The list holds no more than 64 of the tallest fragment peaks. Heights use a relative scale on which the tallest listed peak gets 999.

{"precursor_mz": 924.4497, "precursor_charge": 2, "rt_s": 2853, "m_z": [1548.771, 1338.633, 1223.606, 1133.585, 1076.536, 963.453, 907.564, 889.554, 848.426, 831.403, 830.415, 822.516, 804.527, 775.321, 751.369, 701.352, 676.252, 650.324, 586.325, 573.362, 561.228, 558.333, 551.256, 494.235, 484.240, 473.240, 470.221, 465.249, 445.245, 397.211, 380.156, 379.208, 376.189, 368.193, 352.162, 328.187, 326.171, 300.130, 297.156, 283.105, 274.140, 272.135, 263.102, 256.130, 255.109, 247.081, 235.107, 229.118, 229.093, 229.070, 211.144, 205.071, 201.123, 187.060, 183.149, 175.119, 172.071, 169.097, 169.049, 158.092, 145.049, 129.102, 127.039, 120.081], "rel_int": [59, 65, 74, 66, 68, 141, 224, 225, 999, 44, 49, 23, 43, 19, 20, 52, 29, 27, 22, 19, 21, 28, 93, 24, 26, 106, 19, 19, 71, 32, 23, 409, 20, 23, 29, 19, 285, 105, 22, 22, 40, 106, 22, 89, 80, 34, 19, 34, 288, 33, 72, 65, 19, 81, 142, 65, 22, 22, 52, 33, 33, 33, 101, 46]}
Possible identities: {"GGNAPLDFIDPTVGDGFR": "99%"}
Modified residues: none; Theoretical neutral mass: 1846.8850 Da; Bond coverage: 13 of 17; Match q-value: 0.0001; Protein: DUF1929-domain-containing protein (AA0117_g11091, A0A177E5Z1); Location: 393-410; Peptide ends: one end was not made by the enzyme
What each peak is: [(175.119, "y1"), (379.208, "y3"), (494.235, "y4"), (551.256, "y5"), (650.324, "y6"), (751.369, "y7"), (848.426, "y8"), (963.453, "y9"), (1076.536, "y10"), (1223.606, "y11"), (1338.633, "y12"), (1548.771, "y14"), (229.093, "b3"), (300.130, "b4"), (158.092, "y1-NH3"), (830.415, "y8-H2O"), (831.403, "y8-NH3"), (283.105, "b4-NH3"), (380.156, "b5-NH3"), (272.135, "a4"), (169.097, "int AP"), (172.071, "int GN"), (183.149, "int PL-CO"), (201.123, "int TV"), (211.144, "int PL"), (229.118, "int LD"), (235.107, "int DF-CO"), (263.102, "int DF"), (326.171, "int PLD"), (376.189, "int LDF"), (397.211, "int APLD"), (470.221, "int PTVGD"), (473.240, "int PLDF"), (586.325, "int PLDFI"), (701.352, "int PLDFID"), (120.081, "imm. F")]

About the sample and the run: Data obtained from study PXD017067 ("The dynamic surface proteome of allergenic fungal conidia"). Conditions of this sample: organism: Alternaria alternata; material: resting conidia. Protease: trypsin. The mass spectrometer was Q Exactive.